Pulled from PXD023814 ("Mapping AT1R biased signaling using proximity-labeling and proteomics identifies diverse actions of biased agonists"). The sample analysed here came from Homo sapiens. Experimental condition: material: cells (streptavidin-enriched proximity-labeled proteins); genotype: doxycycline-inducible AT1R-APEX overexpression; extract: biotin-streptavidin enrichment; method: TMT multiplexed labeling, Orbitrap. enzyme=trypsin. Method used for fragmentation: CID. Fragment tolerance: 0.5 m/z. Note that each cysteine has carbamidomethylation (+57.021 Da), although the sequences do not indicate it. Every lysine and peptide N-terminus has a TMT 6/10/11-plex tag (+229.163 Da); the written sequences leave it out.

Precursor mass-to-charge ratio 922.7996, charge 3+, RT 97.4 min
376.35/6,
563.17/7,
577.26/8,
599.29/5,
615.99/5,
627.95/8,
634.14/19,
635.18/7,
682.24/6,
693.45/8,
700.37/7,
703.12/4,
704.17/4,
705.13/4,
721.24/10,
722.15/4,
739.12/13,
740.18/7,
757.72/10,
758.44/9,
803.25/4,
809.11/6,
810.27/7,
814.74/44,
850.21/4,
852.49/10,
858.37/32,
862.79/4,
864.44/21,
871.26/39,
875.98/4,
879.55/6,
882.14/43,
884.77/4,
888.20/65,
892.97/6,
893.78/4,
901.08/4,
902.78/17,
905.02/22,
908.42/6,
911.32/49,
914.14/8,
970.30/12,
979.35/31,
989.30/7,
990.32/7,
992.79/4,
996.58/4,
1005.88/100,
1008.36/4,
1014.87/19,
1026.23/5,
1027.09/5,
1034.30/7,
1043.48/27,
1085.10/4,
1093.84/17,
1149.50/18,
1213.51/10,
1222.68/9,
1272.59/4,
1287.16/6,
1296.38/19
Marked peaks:
  563.17 y5-18
  700.37 b4
  721.24 y7-18
  722.15 y7-18 M+1
  739.12 y7
  740.18 y7 M+1
  757.72 b12(2+)
  810.27 y8
  814.74 b13(2+)
  871.26 b14(2+)
  911.32 y9
  979.35 b16(2+)
  989.30 b7
  1008.36 y10-18
  1014.87 b17(2+)
  1026.23 y10
  1043.48 b18(2+)
  1093.84 b19(2+)
  1149.50 b20-18(2+) or b20-17(2+)
  1213.51 b21-18(2+) or b21-17(2+)
  1272.59 b10
Candidate sequences: {"EIEVDSSPSVLEILDTAGTEQFAS": "probable"}
Modified residues: only the fixed ones; Theoretical neutral mass: 2765.3698 Da; Error: +2.6 ppm; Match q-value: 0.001; Measured neutral mass: 2765.377 Da